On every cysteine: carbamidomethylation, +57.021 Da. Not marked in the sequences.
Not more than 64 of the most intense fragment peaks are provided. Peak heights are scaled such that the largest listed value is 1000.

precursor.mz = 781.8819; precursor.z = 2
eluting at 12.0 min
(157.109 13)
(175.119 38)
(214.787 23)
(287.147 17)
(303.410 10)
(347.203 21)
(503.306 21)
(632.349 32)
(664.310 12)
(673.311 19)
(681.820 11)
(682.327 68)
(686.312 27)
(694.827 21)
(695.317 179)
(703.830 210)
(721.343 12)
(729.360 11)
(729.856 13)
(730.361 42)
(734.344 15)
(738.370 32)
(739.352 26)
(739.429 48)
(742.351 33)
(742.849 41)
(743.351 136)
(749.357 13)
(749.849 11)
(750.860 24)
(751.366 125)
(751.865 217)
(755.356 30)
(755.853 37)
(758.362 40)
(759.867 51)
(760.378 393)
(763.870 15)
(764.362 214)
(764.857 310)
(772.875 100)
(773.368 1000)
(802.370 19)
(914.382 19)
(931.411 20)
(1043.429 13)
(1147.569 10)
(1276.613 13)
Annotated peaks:
* 175.119 = y1
* 347.203 = y3
* 503.306 = y4
* 632.349 = y5
* 1147.569 = y10
* 1276.613 = y11
* 287.147 = b2
* 802.370 = b7
* 931.411 = b8
* 694.827 = b12(2+)
* 157.109 = y1-18
* 914.382 = b8-17
* 1043.429 = b9-17
* 686.312 = b12-17(2+)
* 772.875 = prec-18(2+)
* 773.368 = prec-17(2+)
Sequence: [Carbamyl]-SRESVAEEERATR
Confidence in the match: uncertain, 55%
Observed mass: 1561.749 Da

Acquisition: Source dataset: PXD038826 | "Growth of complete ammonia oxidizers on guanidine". Origin (species): Candidatus Nitrospira inopinata. The peptides result from digestion with trypsin. Which instrument and fragmentation? Q Exactive HF and HCD.